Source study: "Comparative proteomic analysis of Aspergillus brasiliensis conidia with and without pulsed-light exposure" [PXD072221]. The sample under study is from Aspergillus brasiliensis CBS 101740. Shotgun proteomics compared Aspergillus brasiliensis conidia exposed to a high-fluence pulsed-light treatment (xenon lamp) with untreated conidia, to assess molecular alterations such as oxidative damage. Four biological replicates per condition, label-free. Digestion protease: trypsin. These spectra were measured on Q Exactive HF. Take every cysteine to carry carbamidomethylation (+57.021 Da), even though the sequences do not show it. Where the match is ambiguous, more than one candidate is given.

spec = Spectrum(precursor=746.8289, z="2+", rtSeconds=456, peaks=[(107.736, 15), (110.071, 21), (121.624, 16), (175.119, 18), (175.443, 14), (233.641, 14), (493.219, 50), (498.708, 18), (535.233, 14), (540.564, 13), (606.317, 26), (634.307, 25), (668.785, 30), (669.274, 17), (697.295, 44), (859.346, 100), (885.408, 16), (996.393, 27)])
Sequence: VGGPWHGGHDGTCR
Confidence in the match: confident, 99%
Mods: only the fixed ones; Formula: C62H89N23O19S; Precursor error: +0.4 ppm; Backbone bonds with an ion: 7 of 13; Protein: Enoyl reductase (ER) domain-containing protein (ASPBRDRAFT_131303, A0A1L9UD52); Location: 87-100; Species: Aspergillus brasiliensis; Residues whose order the peaks leave open: G3-W5, G7-H9, G11-C13
Annotation: 110.07 = immonium H; 175.12 = y1; 493.22 = y4; 498.71 = y9++; 606.32 = a6; 634.31 = b6; 668.79 = y12++; 697.30 = y13++; 859.35 = y8; 885.41 = b9; 996.39 = y9